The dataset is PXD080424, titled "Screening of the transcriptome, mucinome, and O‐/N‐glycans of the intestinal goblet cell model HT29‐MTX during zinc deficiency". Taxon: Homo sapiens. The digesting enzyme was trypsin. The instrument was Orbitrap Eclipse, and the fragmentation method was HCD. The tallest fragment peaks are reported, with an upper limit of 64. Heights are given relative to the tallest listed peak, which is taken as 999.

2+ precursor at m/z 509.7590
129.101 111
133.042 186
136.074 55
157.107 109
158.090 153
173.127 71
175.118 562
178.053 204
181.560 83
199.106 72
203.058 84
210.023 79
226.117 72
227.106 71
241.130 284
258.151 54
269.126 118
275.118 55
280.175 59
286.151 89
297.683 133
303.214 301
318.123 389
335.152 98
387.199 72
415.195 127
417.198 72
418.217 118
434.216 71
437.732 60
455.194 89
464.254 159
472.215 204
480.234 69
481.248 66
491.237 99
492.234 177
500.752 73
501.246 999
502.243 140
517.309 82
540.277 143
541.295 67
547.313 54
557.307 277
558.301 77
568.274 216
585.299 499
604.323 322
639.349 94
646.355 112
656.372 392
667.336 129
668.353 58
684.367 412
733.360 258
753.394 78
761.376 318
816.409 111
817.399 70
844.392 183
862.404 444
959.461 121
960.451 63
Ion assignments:
175.118	y1
335.152	y2
434.216	y3
547.313	y4
604.323	y5
733.360	y6
862.404	y7
286.151	b2
415.195	b3
472.215	b4
585.299	b5
684.367	b6
844.392	b7
157.107	y1-H2O
158.090	y1-NH3
318.123	y2-NH3
417.198	y3-NH3
269.126	b2-NH3
455.194	b4-NH3
568.274	b5-NH3
667.336	b6-NH3
258.151	a2
387.199	a3
557.307	a5
656.372	a6
500.752	precursor-H2O++
501.246	precursor-NH3++
133.042	imm(C(cam))
Match: REEGLVC[+57.0215]R
ID confidence: almost certain
PTMs: carbamidomethylation on C7
Chemical formula: C40H71N15O14S
Bond coverage: 7 of 7
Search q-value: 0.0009
Taxon: Homo sapiens
Residues the ladder does not order: none